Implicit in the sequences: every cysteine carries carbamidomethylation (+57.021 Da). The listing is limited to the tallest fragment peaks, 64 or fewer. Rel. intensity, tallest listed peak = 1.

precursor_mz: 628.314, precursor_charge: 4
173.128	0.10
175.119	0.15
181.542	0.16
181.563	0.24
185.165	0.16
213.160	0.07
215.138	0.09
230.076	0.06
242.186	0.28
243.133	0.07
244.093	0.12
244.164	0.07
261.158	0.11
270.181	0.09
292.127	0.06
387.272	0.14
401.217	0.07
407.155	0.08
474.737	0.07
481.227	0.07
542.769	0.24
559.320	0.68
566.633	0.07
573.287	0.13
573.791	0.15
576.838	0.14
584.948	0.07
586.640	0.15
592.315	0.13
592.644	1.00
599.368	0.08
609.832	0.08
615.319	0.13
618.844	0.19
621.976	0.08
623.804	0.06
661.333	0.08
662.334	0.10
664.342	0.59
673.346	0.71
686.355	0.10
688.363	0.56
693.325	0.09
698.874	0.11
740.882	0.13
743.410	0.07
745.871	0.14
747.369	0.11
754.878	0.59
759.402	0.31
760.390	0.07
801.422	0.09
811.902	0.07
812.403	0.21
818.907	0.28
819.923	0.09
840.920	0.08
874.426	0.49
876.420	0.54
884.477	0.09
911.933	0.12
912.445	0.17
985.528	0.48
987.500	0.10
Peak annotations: 175.119 (y1), 185.165 (internal-LV-28), 213.160 (internal-LV), 244.093 (internal-QD), 292.127 (internal-YQ), 387.272 (y3), 407.155 (internal-YQD), 481.227 (b7(2+)), 559.320 (y5), 573.287 (b9(2+)), 573.791 (b9(2+) isotope), 623.804 (parent-18(4+)), 664.342 (b11-18(2+)), 673.346 (b11(2+)), 688.363 (y6), 745.871 (b12-18(2+)), 754.878 (b12(2+)), 759.402 (y7), 818.907 (b13(2+)), 874.426 (y8), 876.420 (b14(2+)), 911.933 (b15(2+))
Shortlist: {"REFQREDIALSYQDAEGDLVR": "almost certain"}
PTMs: none
Share of listed intensity explained: 51%
Bonds covered: 10 of 20
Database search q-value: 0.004
Protein: Neutrophil cytosol factor 4 (Ncf4, P97369)
Position in protein: 276-296
Observed mass: 2509.227 Da

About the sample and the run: The sample under study is from Mus musculus. The sample: strain: immortalized bone-marrow-derived macrophages (iBMDM); material: cells; genotype: wild type; treatment: Pam3CSK4 priming then transfected Kdo2-lipid A (double stimulation); time: 6 h priming then 24 h transfection. Digested with trypsin. The spectra come from LTQ Orbitrap Elite, and fragmentation was by HCD.